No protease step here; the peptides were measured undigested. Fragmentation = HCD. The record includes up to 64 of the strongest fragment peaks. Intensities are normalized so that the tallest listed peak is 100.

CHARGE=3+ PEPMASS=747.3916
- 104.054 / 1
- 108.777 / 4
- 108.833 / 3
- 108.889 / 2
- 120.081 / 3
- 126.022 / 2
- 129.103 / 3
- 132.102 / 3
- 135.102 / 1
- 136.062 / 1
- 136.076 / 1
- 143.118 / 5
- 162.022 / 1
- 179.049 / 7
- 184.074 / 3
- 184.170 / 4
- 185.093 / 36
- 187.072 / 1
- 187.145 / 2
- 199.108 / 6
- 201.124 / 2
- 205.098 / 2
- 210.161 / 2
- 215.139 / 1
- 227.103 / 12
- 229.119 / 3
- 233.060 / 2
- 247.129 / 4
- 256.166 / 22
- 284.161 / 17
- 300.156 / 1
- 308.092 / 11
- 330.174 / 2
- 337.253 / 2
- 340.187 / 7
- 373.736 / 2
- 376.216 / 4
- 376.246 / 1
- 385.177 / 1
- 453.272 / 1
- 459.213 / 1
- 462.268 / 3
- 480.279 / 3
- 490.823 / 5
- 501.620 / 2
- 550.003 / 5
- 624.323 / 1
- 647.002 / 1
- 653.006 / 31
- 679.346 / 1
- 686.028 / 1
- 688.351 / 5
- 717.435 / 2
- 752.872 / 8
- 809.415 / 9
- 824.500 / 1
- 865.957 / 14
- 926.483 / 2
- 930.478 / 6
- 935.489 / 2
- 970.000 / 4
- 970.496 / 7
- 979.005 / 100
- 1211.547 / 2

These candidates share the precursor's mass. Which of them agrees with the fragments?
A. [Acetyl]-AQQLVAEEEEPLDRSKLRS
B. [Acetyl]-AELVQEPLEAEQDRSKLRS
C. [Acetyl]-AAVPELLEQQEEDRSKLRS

Answer C: [Acetyl]-AAVPELLEQQEEDRSKLRS.

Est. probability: 0.99
Ions assigned:
373.736 y6(2+)
624.323 y10(2+)
688.351 y11(2+)
752.872 y12(2+)
809.415 y13(2+)
865.957 y14(2+)
930.478 y15(2+)
979.005 y16(2+)
653.006 y16(3+)
686.028 y17(3+)
185.093 b2
284.161 b3
679.346 y11-H2O(2+)
970.000 y16-H2O(2+)
970.496 y16-NH3(2+)
256.166 a3
199.108 int. PE-CO
227.103 int. PE
340.187 int. PEL
453.272 int. PELL